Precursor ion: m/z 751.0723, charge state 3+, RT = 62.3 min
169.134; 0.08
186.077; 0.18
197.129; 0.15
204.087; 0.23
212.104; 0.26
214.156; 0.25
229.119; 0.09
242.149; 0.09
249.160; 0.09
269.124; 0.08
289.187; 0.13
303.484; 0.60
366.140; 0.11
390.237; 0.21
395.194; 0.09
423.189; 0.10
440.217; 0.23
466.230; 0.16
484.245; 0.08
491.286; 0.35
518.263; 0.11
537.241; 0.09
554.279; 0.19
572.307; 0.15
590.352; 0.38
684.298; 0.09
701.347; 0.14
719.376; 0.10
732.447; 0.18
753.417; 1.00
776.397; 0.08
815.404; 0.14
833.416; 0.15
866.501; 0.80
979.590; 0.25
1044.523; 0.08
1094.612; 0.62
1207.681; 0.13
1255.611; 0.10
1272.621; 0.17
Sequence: QITSAAFGGPNLDILYVTTAAK
How sure: very high
Molecular formula: C102H163N25O32 | Mass error: +2.4 ppm | Share of listed intensity explained: 70% | Observed mass: 2250.195 Da
Marked peaks:
169.134; 0.08 unknown
186.077; 0.18 unknown
197.129; 0.15 unknown
204.087; 0.23 unknown
212.104; 0.26 internal-PN
214.156; 0.25 a2
229.119; 0.09 internal-LD
242.149; 0.09 b2
249.160; 0.09 unknown
269.124; 0.08 internal-GPN
289.187; 0.13 y3
303.484; 0.60 unknown
366.140; 0.11 unknown
390.237; 0.21 y4
395.194; 0.09 unknown
423.189; 0.10 unknown
440.217; 0.23 internal-PNLD
466.230; 0.16 unknown
484.245; 0.08 b5-NH3
491.286; 0.35 y5
518.263; 0.11 unknown
537.241; 0.09 unknown
554.279; 0.19 unknown
572.307; 0.15 b6
590.352; 0.38 y6
684.298; 0.09 unknown
701.347; 0.14 unknown
719.376; 0.10 b7
732.447; 0.18 unknown
753.417; 1.00 y7
776.397; 0.08 b8
815.404; 0.14 b9-H2O
833.416; 0.15 b9
866.501; 0.80 y8
979.590; 0.25 y9
1044.523; 0.08 b11
1094.612; 0.62 y10
1207.681; 0.13 y11
1255.611; 0.10 b13-NH3
1272.621; 0.17 b13

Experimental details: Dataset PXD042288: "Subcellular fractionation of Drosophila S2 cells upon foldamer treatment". Sampled organism(s): Drosophila melanogaster. The study examines how synthetic foldamers that mimic double-stranded DNA affect the chromatin-bound proteome, with a focus on interference with the origin recognition complex. Drosophila cells were grown with 10 µM foldamer or without foldamer for 48 h, then separated into subcellular fractions for proteomic comparison. The sample: material: cultured cells; medium: Schneider's Drosophila medium; time: 48 h. The enzyme used for digestion was trypsin. Spectra were recorded on Q Exactive HF using HCD fragmentation.